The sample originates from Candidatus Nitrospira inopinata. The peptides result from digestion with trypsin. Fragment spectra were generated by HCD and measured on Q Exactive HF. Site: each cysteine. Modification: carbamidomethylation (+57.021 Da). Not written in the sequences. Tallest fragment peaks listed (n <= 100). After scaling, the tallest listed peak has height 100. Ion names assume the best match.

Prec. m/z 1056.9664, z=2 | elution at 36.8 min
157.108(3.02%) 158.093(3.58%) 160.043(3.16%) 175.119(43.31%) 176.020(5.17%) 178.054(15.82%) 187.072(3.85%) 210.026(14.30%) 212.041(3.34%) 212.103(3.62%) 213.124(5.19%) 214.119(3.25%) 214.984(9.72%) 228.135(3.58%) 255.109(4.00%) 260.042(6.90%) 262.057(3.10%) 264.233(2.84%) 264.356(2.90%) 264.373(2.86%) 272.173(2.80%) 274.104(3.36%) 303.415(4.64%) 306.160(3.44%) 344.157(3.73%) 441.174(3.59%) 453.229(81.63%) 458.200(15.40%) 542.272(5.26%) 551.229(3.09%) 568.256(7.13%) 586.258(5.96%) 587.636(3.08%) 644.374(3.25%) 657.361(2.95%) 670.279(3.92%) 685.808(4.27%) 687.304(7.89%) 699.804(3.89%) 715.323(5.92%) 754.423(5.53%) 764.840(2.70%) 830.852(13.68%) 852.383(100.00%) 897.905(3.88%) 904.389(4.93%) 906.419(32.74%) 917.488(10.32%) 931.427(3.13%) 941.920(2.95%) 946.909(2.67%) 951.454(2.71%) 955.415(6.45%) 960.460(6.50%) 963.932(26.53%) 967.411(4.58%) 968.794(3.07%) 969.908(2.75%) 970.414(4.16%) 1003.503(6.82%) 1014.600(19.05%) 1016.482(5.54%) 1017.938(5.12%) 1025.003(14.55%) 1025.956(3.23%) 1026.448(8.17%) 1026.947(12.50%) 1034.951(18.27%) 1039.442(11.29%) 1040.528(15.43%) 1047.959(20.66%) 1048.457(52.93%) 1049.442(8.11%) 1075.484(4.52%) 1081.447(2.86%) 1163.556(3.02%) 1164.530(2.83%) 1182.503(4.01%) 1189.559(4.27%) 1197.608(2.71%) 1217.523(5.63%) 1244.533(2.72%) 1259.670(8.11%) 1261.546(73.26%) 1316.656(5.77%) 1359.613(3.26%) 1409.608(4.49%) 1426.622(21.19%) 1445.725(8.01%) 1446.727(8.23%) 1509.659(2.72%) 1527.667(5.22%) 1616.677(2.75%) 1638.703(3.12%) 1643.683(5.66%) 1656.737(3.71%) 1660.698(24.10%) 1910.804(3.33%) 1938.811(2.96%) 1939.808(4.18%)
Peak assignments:
y1: 175.12
y2: 306.16
y3: 453.23
y4: 568.26
y5: 715.32
y6: 852.38
y7: 967.41
y8: 1081.45
y9: 1182.50
y11: 1426.62
y12: 1527.67
y14++: 906.42
y15++: 963.93
b2: 187.07
b4: 458.20
b5: 586.26
b6: 687.30
b8: 931.43
b11: 1261.55
b12++: 699.80
b14: 1660.70
b14++: 830.85
b15++: 904.39
b16: 1938.81
b16++: 969.91
y1-H2O: 157.11
y1-NH3: 158.09
y4-NH3: 551.23
y11-NH3: 1409.61
y12-H2O: 1509.66
y13-NH3: 1638.70
y14-NH3++: 897.91
y15-NH3++: 955.42
b4-NH3: 441.17
b6-NH3: 670.28
b14-NH3: 1643.68
a3: 274.10
a16: 1910.80
precursor-H2O++: 1047.96
precursor-NH3++: 1048.46
b16++ M+1: 970.41
b16 M+1: 1939.81
Sequences that fit:
1. GEDRQTPFTNDHFDFMR (high, 99%)
Chemical formula: C91H129N27O30S
Calculated mass: 2111.9119 Da
Precursor mass error: +3.0 ppm
Bonds covered: 14 of 16
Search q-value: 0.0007
Protein: Putative Iron(III) dicitrate transport protein FecA (NITINOP_1884, A0A0S4KUJ1)
Location: 302-318
Organism: Candidatus Nitrospira
Residues whose order the peaks leave open: G1-E2, P7-F8